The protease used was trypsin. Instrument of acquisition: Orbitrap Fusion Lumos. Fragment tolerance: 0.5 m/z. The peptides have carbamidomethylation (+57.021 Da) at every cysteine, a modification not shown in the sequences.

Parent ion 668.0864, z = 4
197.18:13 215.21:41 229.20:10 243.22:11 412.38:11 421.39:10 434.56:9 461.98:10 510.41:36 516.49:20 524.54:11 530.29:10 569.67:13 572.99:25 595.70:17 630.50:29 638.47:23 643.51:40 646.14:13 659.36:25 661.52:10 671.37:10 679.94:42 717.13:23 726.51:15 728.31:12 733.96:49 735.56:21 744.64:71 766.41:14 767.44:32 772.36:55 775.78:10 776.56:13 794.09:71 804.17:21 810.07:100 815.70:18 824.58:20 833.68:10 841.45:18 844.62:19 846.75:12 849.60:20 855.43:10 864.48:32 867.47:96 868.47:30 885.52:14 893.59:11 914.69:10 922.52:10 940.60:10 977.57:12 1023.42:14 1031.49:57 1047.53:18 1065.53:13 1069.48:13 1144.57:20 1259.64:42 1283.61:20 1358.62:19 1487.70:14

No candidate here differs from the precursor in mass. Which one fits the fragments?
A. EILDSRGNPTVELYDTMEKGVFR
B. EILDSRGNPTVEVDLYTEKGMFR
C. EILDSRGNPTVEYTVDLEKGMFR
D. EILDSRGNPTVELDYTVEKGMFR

The peptide is EILDSRGNPTVEVDLYTEKGMFR (B). Matched b and y ion counts: 14 for A, 23 for B, 15 for C and 15 for D.

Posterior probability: 0.99
Fragment ions:
  215.21 a_2
  243.22 b_2
  510.41 y_4
  516.49 y_8++
  572.99 y_9++
  595.70 y_15+++
  630.50 y_10++
  638.47 y_5
  679.94 y_11++
  733.96 y_19+++
  735.56 y_12-H2O++
  744.64 y_12++
  767.44 y_6
  772.36 y_20+++
  794.09 y_13++
  810.07 y_21+++
  844.62 y_14++
  867.47 b_8-H2O
  885.52 b_8
  1031.49 y_8
  1047.53 y_18-H2O++
  1065.53 b_10-H2O
  1144.57 y_9
  1259.64 y_10
  1358.62 y_11
  1487.70 y_12